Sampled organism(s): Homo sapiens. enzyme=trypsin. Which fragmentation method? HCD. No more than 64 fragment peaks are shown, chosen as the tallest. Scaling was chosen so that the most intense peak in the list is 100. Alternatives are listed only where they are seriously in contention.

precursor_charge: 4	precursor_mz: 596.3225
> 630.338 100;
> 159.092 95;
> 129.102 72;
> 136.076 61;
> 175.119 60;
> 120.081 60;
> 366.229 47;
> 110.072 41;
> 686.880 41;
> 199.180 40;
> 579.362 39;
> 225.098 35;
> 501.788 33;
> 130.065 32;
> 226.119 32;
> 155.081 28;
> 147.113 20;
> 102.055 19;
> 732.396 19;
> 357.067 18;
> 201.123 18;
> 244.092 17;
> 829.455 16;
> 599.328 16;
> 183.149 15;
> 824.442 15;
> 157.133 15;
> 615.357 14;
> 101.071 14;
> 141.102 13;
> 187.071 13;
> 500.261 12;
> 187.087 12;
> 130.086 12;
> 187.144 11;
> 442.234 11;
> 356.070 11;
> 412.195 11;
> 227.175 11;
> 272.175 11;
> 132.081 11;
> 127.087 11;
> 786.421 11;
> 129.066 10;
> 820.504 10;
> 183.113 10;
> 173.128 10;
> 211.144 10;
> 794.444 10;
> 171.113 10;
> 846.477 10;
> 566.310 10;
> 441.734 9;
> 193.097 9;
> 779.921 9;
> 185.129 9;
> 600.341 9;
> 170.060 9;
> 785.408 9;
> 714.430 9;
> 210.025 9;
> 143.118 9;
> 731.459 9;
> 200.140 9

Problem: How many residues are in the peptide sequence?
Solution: Number of residues: 22.

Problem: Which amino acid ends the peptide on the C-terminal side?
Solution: The residue is arginine (R).

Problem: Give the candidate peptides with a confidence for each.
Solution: SHKFVPGAWLAGEGVDVTSLRR
Confidence: 99%
Alternative assignments: n/a

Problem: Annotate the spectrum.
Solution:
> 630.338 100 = y12 2+;
> 159.092 95 = Imm-W;
> 129.102 72 = unassigned;
> 136.076 61 = unassigned;
> 175.119 60 = y1;
> 120.081 60 = Imm-F;
> 366.229 47 = y6 2+;
> 110.072 41 = Imm-H;
> 686.880 41 = y13 2+;
> 199.180 40 = unassigned;
> 579.362 39 = unassigned;
> 225.098 35 = b2;
> 501.788 33 = y9 2+;
> 130.065 32 = unassigned;
> 226.119 32 = int(PGA);
> 155.081 28 = int(PG);
> 147.113 20 = unassigned;
> 102.055 19 = Imm-E;
> 732.396 19 = unassigned;
> 357.067 18 = unassigned;
> 201.123 18 = int(VT);
> 244.092 17 = int(GEG);
> 829.455 16 = y7-NH3;
> 599.328 16 = b5;
> 183.149 15 = unassigned;
> 824.442 15 = b8;
> 157.133 15 = int(LA-CO);
> 615.357 14 = y5-NH3;
> 101.071 14 = int(GA-CO);
> 141.102 13 = unassigned;
> 187.071 13 = int(GE);
> 500.261 12 = b4;
> 187.087 12 = unassigned;
> 130.086 12 = unassigned;
> 187.144 11 = unassigned;
> 442.234 11 = unassigned;
> 356.070 11 = unassigned;
> 412.195 11 = int(PGAW);
> 227.175 11 = unassigned;
> 272.175 11 = unassigned;
> 132.081 11 = unassigned;
> 127.087 11 = int(PG-CO);
> 786.421 11 = unassigned;
> 129.066 10 = int(GA);
> 820.504 10 = unassigned;
> 183.113 10 = int(VT-H2O);
> 173.128 10 = int(VT-CO);
> 211.144 10 = unassigned;
> 794.444 10 = unassigned;
> 171.113 10 = unassigned;
> 846.477 10 = y7;
> 566.310 10 = y10 2+;
> 441.734 9 = unassigned;
> 193.097 9 = unassigned;
> 779.921 9 = y14 2+;
> 185.129 9 = int(LA);
> 600.341 9 = unassigned;
> 170.060 9 = unassigned;
> 785.408 9 = unassigned;
> 714.430 9 = y6-NH3;
> 210.025 9 = unassigned;
> 143.118 9 = unassigned;
> 731.459 9 = y6;
> 200.140 9 = unassigned

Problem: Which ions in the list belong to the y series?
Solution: y1, y6, y7, y9, y10, y12, y13 and y14.

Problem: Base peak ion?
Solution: Peak at m/z 630.338, assigned y12 2+: the last 12 residues (AGEGVDVTSLRR), charge 2+.

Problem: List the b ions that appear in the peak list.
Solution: b2, b4, b5 and b8.

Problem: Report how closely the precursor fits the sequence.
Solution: Theoretical m/z 596.3224; mass error +0.2 ppm.